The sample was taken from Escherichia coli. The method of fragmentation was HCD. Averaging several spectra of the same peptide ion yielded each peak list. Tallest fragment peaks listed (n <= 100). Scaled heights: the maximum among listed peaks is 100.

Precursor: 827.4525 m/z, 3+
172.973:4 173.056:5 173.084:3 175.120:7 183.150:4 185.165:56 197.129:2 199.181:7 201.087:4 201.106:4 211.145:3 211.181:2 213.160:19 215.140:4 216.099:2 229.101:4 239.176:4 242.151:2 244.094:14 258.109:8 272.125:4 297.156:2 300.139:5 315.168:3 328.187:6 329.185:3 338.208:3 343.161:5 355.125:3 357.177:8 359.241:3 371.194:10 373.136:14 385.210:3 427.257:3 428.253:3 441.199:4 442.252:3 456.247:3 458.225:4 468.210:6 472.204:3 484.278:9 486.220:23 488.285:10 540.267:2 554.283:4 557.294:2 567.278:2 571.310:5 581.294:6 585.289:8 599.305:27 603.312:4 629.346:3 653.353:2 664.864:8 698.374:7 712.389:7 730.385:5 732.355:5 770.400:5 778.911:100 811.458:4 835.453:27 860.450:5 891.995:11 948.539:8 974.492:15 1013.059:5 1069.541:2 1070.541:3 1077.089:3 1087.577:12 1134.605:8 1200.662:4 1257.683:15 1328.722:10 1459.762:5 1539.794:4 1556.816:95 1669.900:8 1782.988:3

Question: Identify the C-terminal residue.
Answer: R = arginine.

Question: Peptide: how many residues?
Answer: The peptide has 23 residues.

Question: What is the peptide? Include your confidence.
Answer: IVDGAELLIPMAGLINKEDELAR
Confidence in the match: high, 99%

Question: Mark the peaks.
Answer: 778.911 (y_14++) | 1556.816 (y_14) | 185.165 (a_2) | 835.453 (y_15++) | 213.160 (b_2) | 974.492 (y_8) | 1257.683 (y_11) | 244.094 (internal DGA) | 373.136 (internal DGAE) | 1087.577 (y_9) | 891.995 (y_16++) | 488.285 (y_4) | 371.194 (internal GAEL) | 1328.722 (y_12) | 258.109 (internal GAE) | 664.864 (y_12++) | 948.539 (y_17++) | 1669.900 (y_15) | 585.289 (b_6) | 1134.605 (y_21++) | 175.120 (y_1) | 698.374 (b_7) | 328.187 (b_3) | 732.355 (y_6) | 770.400 (y_14-NH3++) | 1459.762 (y_13) | 1013.059 (y_18++) | 343.161 (internal VDGA) | 300.139 (internal PMA) | 730.385 (y_13++) | 173.056 (internal DG) | 860.450 (y_7) | 603.312 (y_5) | 272.125 (internal VDG) | 229.101 (internal PM) | 1539.794 (y_14-NH3) | 201.087 (internal AE) | 1200.662 (y_10) | 201.106 (internal PM-CO) | 183.150 (internal IP-CO) | 811.458 (b_8) | 428.253 (a_5) | 629.346 (y_11++) | 359.241 (y_3) | 1077.089 (y_20++) | 427.257 (internal AELL) | 1782.988 (y_16) | 211.145 (internal IP) | 456.247 (b_5) | 329.185 (b_3 isotope) | 385.210 (b_4) | 557.294 (a_6) | 242.151 (internal AGL) | 567.278 (b_6-H2O)

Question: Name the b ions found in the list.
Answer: b2, b3, b4, b5, b6, b7 and b8.

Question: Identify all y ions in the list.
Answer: y1, y3, y4, y5, y6, y7, y8, y9, y10, y11, y12, y13, y14, y15, y16, y17, y18, y20 and y21.

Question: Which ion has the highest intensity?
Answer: The ion observed at m/z 778.911 is y_14++. It represents the last 14 residues (PMAGLINKEDELAR), charge 2+.

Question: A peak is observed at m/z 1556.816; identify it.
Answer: m/z 1556.816 is identified as y_14, representing the last 14 residues (PMAGLINKEDELAR), charge 1+.